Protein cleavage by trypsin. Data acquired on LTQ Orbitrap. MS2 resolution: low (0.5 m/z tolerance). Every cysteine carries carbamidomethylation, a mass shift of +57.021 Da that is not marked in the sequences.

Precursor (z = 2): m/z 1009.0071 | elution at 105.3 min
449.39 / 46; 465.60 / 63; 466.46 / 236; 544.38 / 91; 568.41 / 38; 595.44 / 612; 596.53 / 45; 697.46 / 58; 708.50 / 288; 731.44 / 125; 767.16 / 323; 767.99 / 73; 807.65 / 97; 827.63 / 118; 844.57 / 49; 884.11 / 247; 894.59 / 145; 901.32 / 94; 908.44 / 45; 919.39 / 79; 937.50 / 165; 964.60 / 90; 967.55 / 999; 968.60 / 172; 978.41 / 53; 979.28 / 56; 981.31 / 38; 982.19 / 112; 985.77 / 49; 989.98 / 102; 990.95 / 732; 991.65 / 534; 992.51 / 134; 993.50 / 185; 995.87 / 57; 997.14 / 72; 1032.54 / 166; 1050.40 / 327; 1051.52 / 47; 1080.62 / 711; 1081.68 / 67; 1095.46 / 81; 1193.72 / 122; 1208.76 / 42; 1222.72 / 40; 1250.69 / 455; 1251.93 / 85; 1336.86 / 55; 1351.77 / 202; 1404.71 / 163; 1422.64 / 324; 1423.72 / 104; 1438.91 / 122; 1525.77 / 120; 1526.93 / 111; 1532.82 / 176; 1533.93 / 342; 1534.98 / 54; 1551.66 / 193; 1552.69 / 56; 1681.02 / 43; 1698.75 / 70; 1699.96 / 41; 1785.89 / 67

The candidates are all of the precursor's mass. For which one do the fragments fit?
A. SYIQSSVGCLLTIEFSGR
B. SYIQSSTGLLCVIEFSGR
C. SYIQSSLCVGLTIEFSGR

It's B: SYIQSSTGLLCVIEFSGR.

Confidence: high
Marked peaks:
* 466.46 = y4
* 595.44 = y5
* 708.50 = y6
* 807.65 = y7
* 967.55 = y8
* 1080.62 = y9
* 1193.72 = y10
* 1250.69 = y11
* 1351.77 = y12
* 1438.91 = y13
* 1525.77 = y14
* 827.63 = y15++
* 884.11 = y16++
* 767.16 = b7
* 937.50 = b9
* 1050.40 = b10
* 1422.64 = b13
* 1551.66 = b14
* 1698.75 = b15
* 1785.89 = b16
* 449.39 = y4-NH3
* 919.39 = b9-H2O
* 1032.54 = b10-H2O
* 1404.71 = b13-H2O
* 1533.93 = b14-H2O
* 1681.02 = b15-H2O
* 596.53 = y5 M+1
* 767.99 = b7 M+1
* 968.60 = y8 M+1
* 1051.52 = b10 M+1
* 1081.68 = y9 M+1
* 1423.72 = b13 M+1
* 1526.93 = y14 M+1
* 1534.98 = b14-H2O M+1
* 1552.69 = b14 M+1